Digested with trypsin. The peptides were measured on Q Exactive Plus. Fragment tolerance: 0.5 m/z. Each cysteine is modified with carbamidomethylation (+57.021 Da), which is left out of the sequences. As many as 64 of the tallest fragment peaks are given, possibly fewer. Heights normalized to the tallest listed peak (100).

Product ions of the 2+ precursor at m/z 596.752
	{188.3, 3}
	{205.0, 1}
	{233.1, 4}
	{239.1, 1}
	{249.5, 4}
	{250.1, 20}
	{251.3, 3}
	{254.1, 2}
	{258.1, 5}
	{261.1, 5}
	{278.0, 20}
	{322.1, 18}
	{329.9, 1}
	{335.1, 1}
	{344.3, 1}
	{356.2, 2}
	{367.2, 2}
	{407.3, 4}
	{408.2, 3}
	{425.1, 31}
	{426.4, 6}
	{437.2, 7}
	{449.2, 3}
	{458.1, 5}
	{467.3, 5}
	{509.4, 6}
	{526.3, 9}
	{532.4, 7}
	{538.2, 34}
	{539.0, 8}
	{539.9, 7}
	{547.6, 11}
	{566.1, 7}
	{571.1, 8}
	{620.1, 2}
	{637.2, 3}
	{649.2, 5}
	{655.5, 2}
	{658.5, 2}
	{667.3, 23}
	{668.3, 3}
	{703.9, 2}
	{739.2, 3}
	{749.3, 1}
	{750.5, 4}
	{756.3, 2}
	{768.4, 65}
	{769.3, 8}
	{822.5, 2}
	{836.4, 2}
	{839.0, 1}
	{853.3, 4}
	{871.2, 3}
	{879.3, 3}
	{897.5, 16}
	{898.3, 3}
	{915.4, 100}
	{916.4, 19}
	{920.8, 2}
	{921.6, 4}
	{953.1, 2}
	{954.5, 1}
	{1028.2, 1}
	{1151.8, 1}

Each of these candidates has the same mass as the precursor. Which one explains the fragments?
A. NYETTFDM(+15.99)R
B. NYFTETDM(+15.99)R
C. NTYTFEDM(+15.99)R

Option B: NYFTETDM(+15.99)R. The counts of b and y ions that match are 9 for A, 14 for B and 7 for C.

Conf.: 0.99
Fragment annotation: 250.1 [a2], 261.1 [b2-NH3], 278.0 [b2], 322.1 [y2], 407.3 [b3-H2O], 425.1 [b3], 437.2 [y3], 526.3 [b4], 538.2 [y4], 539.0 [y4 isotope], 637.2 [b5-H2O], 649.2 [y5-H2O], 667.3 [y5], 668.3 [y5 isotope], 739.2 [b6-NH3], 756.3 [b6], 768.4 [y6], 769.3 [y6 isotope], 853.3 [b7-H2O], 871.2 [b7], 897.5 [y7-H2O], 915.4 [y7], 916.4 [y7 isotope]